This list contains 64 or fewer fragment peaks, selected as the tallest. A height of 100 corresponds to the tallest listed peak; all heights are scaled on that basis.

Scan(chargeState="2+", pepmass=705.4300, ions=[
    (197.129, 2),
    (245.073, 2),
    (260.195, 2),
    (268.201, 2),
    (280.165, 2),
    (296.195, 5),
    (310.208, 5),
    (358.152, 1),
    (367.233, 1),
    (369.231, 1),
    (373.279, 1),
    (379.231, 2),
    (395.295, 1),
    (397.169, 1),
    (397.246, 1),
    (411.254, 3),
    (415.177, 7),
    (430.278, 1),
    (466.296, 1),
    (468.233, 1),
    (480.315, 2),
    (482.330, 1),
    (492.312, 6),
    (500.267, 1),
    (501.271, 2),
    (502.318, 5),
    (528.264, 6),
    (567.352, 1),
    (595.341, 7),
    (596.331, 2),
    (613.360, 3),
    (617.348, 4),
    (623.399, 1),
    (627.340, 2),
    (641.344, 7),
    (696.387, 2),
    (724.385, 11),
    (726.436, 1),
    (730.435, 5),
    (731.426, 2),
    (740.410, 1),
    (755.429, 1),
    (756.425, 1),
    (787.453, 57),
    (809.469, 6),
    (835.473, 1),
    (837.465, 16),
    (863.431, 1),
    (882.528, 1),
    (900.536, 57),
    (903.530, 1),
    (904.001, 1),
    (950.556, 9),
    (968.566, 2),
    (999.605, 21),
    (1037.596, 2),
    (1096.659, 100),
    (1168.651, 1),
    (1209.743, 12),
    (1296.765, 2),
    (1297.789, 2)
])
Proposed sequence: ISLPVIGLDELLK
Certainty: almost certain
Chemical formula: C66H116N14O19
Matched intensity: 73%
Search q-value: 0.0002
Protein match: Sarcoplasmic/endoplasmic reticulum calcium ATPase 1 (Atp2a1, Q8R429)
Observed mass: 1408.845 Da
Order taken from the database: L12-K13
Ions assigned: 197.13 -> int(PV); 245.07 -> int(DE); 260.20 -> y2; 296.20 -> b3-H2O; 367.23 -> int(PVIG); 373.28 -> y3; 397.25 -> int(SLPV); 411.25 -> b4; 480.32 -> int(PVIGL); 492.31 -> b5-H2O; 502.32 -> y4; 595.34 -> int(PVIGLD); 617.35 -> y5; 730.44 -> y6; 787.45 -> y7; 882.53 -> y8-H2O; 900.54 -> y8; 999.61 -> y9; 1037.60 -> b10; 1096.66 -> y10; 1209.74 -> y11; 1296.77 -> y12

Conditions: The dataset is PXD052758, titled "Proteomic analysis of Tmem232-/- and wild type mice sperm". The sample material stems from Mus musculus. Experimental condition: material: sperm from caudal epididymis; time: 8 weeks old; multiplexed genotypes: Tmem232 knockout and wild type. enzyme=trypsin. Acquired on timsTOF Pro. Fragment peaks have been charge-reduced to 1+ wherever their charge could be determined.